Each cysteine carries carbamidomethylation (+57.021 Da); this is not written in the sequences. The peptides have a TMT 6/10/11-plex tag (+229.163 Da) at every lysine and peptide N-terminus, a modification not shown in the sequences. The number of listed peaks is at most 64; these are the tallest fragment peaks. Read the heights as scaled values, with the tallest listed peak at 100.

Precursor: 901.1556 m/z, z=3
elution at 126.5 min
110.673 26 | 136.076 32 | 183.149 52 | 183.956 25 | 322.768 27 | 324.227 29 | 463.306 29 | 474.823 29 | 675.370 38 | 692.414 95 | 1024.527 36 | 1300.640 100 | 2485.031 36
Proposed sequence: VSQMVSYFEPLIMAAIGTASK
Confidence in the match: 90%
PTMs: only the fixed ones | Formula: C117[13C]8H203N25[15N]2O34S2 | Monoisotopic mass: 2700.4636 Da | Error: -6.9 ppm | Explained intensity: 65% | Backbone bonds with an ion: 5 of 20 | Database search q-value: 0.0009 | Protein: Talin-1 isoform X1 (tln1, A0A8M2B1K5) | Protein positions: 1749-1769 | Species: Danio rerio | Precursor neutral mass: 2700.445 Da | Stretches of unproven order: V1-M4, V5-Y7, F8-E9, P10-I16, G17-A19, S20-K21
Identified fragments:
110.673 26 "unassigned" | 136.076 32 "immonium Y" | 183.149 52 "unassigned" | 183.956 25 "unassigned" | 322.768 27 "unassigned" | 324.227 29 "internal PLI" | 463.306 29 "y2" | 474.823 29 "unassigned" | 675.370 38 "b4" | 692.414 95 "y5" | 1024.527 36 "b7" | 1300.640 100 "b9" | 2485.031 36 "unassigned"

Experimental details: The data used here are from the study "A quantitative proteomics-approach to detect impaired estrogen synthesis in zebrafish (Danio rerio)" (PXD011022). The sample comes from Danio rerio. Recorded for this sample: material: testis; time: 21 days exposure. Proteolysis: trypsin. Note that the instrument was Q Exactive.